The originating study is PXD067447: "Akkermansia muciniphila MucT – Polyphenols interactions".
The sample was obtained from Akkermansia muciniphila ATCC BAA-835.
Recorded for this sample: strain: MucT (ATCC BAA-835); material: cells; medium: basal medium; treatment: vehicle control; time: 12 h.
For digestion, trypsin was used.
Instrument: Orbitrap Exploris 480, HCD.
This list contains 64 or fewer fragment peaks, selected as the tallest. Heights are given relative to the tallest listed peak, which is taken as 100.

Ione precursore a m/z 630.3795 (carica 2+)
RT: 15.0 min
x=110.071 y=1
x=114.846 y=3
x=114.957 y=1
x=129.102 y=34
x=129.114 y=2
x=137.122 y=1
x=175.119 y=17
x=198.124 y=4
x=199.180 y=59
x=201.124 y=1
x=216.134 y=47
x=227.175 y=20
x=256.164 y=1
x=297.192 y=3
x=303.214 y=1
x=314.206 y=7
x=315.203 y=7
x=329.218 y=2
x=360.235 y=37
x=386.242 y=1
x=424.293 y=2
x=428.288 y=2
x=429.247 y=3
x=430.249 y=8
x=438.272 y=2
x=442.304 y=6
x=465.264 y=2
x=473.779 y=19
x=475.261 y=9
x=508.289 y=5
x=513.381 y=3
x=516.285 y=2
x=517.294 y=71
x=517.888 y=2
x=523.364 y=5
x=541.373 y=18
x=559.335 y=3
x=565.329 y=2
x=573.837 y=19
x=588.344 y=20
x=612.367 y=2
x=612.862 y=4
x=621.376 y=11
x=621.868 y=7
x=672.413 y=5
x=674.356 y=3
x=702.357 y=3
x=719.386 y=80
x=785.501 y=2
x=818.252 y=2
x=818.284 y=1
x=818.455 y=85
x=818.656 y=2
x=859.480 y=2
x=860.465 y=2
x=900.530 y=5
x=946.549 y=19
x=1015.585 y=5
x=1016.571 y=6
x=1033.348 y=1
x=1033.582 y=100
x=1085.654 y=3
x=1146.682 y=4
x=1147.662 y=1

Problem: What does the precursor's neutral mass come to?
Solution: It comes to 1258.744 Da, via (m/z − 1.00728) × 2.

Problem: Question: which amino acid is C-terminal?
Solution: Arginine (R).

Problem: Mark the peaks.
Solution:
175.119: y1
303.214: y2
360.235: y3
475.261: y4
588.344: y5
719.386: y6
818.455: y7
946.549: y8
473.779: y8(2+)
1033.582: y9
517.294: y9(2+)
573.837: y10(2+)
227.175: b2
314.206: b3
442.304: b4
541.373: b5
672.413: b6
785.501: b7
900.530: b8
702.357: y6-NH3
465.264: y8-NH3(2+)
508.289: y9-H2O(2+)
565.329: y10-NH3(2+)
424.293: b4-H2O
523.364: b5-H2O
199.180: a2
621.376: precursor-H2O(2+)
621.868: precursor-NH3(2+)
198.124: internal SK-H2O
201.124: internal IS
216.134: internal SK
297.192: internal SKV-H2O
315.203: internal SKV
329.218: internal ISK
428.288: internal ISKV
129.114: imm R

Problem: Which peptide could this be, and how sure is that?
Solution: LISKVMLDGKR
Posterior probability: 0.99

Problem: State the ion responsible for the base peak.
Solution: The ion at m/z 1033.582 is y9, corresponding to the last 9 residues (SKVMLDGKR), charge 1+.